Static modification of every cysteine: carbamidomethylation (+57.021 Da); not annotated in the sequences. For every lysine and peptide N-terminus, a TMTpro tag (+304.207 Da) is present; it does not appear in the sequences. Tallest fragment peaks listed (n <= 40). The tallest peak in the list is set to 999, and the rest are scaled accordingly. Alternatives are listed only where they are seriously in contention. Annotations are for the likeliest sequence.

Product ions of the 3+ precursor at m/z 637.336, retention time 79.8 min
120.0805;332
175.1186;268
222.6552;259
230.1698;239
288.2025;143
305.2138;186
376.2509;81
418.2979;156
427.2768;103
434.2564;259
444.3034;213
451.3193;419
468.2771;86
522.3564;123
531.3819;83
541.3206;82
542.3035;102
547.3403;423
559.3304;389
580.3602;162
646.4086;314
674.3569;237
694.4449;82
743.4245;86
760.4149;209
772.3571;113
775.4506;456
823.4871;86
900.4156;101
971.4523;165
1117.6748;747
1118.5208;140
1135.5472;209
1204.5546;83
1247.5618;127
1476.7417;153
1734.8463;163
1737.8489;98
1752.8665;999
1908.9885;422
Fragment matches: 175.1186 y1, 288.2025 y2, 444.3034 y3, 222.6552 y3(2+), 559.3304 y4, 674.3569 y5, 1135.5472 y9, 1476.7417 y12, 434.2564 b1, 547.3403 b2, 646.4086 b3, 775.4506 b4, 427.2768 y3-17, 541.3206 y4-18, 542.3035 y4-17, 772.3571 y6-17, 900.4156 y7-17, 971.4523 y8-17, 1118.5208 y9-17, 1247.5618 y10-17, 120.0805 immonium F, 305.2138 whole tag
Shortlist:
1. ELVEFAQDDDRLR (0.99)
PTMs: only the fixed ones
Formula: C76[13C]7H133N21[15N]2O28
From protein: Clathrin interactor 1 (Clint1, Q99KN9)
Residues: 142-154
Organism: Mus musculus

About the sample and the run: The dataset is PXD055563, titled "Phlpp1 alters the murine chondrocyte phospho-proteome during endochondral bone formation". The sample under study is from Mus musculus. enzyme=trypsin. These spectra were measured on Orbitrap Fusion Lumos.